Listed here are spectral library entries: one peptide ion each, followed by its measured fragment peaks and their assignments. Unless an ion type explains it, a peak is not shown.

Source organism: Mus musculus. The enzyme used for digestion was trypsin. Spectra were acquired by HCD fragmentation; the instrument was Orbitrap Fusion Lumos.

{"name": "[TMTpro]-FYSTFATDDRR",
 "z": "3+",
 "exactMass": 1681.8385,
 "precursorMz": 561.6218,
 "mz": [112.087, 120.081, 136.076, 166.114, 175.119, 223.627, 305.215, 313.211, 314.194, 331.220, 367.184, 424.288, 428.240, 429.221, 440.719, 446.247, 452.284, 544.247, 615.347, 616.290, 616.791, 644.312, 645.296, 684.369, 702.381, 716.335, 733.357, 785.419, 803.428, 863.405, 964.447, 1051.484, 1214.546, 1215.547, 1352.630, 1353.643],
 "abundance": [9.12, 69.81, 37.47, 100.00, 64.34, 40.51, 27.86, 8.20, 14.03, 38.95, 7.56, 9.79, 7.81, 11.94, 6.67, 12.89, 43.92, 7.46, 28.42, 6.24, 8.13, 6.38, 17.27, 21.48, 23.28, 15.22, 5.82, 19.70, 28.00, 8.40, 6.96, 9.45, 7.23, 9.61, 8.48, 8.94],
 "annotation": ["imm(R-NH3)", "imm(F)", "imm(Y)", "y2++", "y1", "y3++", "tag ion", "y2-H2O", "y2-NH3", "y2", "y6++", "a1", "y3-H2O", "y3-NH3", "y7++", "y3", "b1", "y4-NH3", "b2", "y10++", "y10++ isotope", "y5-H2O", "y5-NH3", "b3-H2O", "b3", "y6-NH3", "y6", "b4-H2O", "b4", "y7-NH3", "y8-NH3", "y9-NH3", "y10-NH3", "y10-NH3 isotope", "b9", "b9 isotope"]}
Match probability: 0.99

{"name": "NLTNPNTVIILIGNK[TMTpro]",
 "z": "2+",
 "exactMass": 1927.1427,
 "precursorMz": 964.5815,
 "mz": [199.180, 200.139, 212.103, 216.097, 227.175, 228.134, 295.141, 305.215, 311.172, 313.151, 315.166, 329.182, 412.219, 425.214, 426.199, 427.195, 428.250, 443.226, 451.320, 525.303, 540.281, 565.365, 605.358, 622.385, 638.389, 735.470, 848.554, 961.636, 1074.721, 1173.793, 1485.933],
 "abundance": [3.33, 34.30, 16.20, 6.07, 3.92, 27.69, 18.90, 12.87, 24.91, 21.75, 3.33, 6.74, 19.41, 6.41, 4.06, 4.75, 3.64, 5.21, 28.25, 15.75, 4.13, 21.78, 5.40, 100.00, 11.85, 52.25, 50.15, 38.18, 33.06, 8.84, 6.35],
 "annotation": ["internal II-CO", "a2", "internal NP", "internal TN", "internal II", "b2", "internal TNP-H2O", "tag ion", "b3-H2O", "internal TNP", "internal NTV", "b3", "internal PNTV", "b4-H2O", "b4-NH3", "internal TNPN", "internal NTVI", "b4", "y1", "internal PNTVI", "b5", "y2", "y3-NH3", "y3", "internal PNTVII", "y4", "y5", "y6", "y7", "y8", "y11"]}
Match probability: 0.99